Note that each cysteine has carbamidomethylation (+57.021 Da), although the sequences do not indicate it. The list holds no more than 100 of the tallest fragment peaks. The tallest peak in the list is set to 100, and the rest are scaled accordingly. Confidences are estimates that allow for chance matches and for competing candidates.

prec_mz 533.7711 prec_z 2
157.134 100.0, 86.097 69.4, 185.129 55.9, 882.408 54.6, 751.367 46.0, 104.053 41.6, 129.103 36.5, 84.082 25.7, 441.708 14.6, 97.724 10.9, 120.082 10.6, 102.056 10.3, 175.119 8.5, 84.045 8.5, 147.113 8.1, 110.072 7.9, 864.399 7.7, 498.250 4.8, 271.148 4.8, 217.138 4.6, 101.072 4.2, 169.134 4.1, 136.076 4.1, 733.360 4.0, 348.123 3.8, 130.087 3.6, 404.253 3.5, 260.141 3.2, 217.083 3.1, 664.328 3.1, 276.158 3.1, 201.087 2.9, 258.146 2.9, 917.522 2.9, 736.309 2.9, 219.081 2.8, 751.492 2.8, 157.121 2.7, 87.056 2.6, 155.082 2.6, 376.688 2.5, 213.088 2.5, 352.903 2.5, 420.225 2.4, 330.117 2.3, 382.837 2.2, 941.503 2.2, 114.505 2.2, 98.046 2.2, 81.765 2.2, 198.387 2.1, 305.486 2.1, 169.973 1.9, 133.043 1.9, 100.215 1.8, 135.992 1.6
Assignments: {"157.134": "a2", "86.097": "Imm-L/I", "185.129": "b2", "882.408": "y7", "751.367": "y6", "104.053": "Imm-M", "129.103": "y1-H2O", "84.082": "Imm-K-NH3", "441.708": "y7(2+)", "102.056": "Imm-E", "84.045": "Imm-E-H2O", "147.113": "y1", "864.399": "y7-H2O", "498.250": "y8(2+)", "733.360": "y6-H2O", "348.123": "int MSE", "130.087": "y1-NH3", "404.253": "y3", "260.141": "int MK", "217.083": "int SE", "276.158": "y2", "258.146": "y2-H2O", "219.081": "int MS"}
Peptide: ALMSEMKEK [high]
Chemical formula: C44H79N11O15S2
Calculated mass: 1065.5199 Da
Share of listed intensity explained: 81%
Cleavages seen: 6 of 8
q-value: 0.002
Precursor neutral mass: 1065.528 Da

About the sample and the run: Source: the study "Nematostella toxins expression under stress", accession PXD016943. The specimen is from Nematostella vectensis. Experimental condition: material: whole polyps (3 females pooled); strain: North Carolina population; treatment: control (20 °C, normal conditions). Protease for the digest: trypsin. Setup: Q Exactive, HCD.